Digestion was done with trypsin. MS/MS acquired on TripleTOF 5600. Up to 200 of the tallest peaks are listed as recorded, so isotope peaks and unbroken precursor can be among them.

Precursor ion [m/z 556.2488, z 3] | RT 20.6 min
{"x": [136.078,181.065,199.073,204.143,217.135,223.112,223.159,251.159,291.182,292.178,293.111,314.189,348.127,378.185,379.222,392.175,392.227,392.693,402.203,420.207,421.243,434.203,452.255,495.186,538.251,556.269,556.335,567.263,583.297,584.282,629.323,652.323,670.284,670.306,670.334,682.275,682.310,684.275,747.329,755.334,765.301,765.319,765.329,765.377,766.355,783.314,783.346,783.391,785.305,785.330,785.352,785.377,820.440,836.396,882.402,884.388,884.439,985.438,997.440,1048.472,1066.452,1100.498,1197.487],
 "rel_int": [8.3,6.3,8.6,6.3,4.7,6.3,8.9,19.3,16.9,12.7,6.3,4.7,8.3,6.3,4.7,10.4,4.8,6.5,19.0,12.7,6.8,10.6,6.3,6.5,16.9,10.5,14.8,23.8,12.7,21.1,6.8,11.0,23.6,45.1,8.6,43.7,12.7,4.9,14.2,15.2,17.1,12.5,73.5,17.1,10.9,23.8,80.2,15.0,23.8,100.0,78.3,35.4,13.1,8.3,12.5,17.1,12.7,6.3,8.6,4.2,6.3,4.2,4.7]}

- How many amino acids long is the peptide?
  The peptide is 16 residues long.

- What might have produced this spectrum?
  HLGGSDDTVDSYESGK
ID confidence: 99%

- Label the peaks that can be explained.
  136.078 -> Y immonium | 223.159 -> a2+ | 251.159 -> b2+ | 293.111 -> int YE | 392.175 -> b8++ | 402.203 -> y4-H2O+ | 420.207 -> y4+ | 434.203 -> b5-H2O+ | 567.263 -> b6+ | 670.306 -> y6+ | 682.275 -> b7+ | 755.334 -> a8+ | 765.319 -> b8-H2O+ | 765.329 -> y15++ | 783.314 -> b8+ | 785.330 -> y7+ | 882.402 -> b9+ | 884.388 -> y8+ | 985.438 -> y9+ | 997.440 -> b10+ | 1066.452 -> b11-H2O+ | 1100.498 -> y10+ | 1197.487 -> y11-H2O+